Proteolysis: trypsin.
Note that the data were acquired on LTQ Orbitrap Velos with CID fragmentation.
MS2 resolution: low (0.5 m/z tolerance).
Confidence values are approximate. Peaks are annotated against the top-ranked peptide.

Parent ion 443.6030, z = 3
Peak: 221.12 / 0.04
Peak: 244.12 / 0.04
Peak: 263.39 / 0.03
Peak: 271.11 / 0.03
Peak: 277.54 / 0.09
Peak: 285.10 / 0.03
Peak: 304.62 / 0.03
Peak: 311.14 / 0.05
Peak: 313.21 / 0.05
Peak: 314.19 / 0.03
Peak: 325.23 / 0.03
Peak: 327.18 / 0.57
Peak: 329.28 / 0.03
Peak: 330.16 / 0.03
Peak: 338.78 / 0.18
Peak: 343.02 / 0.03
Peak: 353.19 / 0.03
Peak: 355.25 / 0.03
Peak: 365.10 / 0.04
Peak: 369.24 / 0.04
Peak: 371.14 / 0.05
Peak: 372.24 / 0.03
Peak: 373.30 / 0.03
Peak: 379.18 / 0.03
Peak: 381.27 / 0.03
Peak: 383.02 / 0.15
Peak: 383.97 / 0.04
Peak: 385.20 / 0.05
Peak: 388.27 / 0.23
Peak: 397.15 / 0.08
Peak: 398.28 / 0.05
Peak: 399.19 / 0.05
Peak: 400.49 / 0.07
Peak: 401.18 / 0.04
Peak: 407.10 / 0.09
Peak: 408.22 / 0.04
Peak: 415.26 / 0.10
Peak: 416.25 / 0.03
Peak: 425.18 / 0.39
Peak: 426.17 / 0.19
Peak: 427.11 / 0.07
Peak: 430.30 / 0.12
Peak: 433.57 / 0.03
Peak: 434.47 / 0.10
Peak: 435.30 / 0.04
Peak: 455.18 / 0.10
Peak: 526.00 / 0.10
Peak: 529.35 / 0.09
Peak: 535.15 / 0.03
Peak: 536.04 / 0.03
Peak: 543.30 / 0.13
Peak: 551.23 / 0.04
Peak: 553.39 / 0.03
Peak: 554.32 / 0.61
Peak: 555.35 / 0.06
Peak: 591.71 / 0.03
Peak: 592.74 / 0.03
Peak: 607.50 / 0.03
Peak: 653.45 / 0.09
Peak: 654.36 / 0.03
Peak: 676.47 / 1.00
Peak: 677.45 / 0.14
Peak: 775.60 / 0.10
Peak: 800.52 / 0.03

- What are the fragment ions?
  244.12: b3
277.54: b6²⁺
327.18: b7²⁺
338.78: y6²⁺
355.25: y3-H2O
373.30: y3
388.27: y7²⁺
430.30: y4
455.18: b5
529.35: y5
543.30: y10²⁺
554.32: b6
555.35: b6+i
653.45: b7
654.36: b7+i
676.47: y6
677.45: y6+i
775.60: y7
800.52: b8

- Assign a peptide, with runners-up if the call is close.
  SGVPNVVFVGLLK 99%

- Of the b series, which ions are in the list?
  b3, b5, b6, b7 and b8.

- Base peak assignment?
  The peak at m/z 676.47 belongs to y6, i.e. the last 6 residues (FVGLLK), charge 1+.

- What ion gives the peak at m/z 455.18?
  The ion at m/z 455.18 is b5, corresponding to the first 5 residues (SGVPN), charge 1+.

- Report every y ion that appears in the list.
  y3, y4, y5, y6, y7 and y10.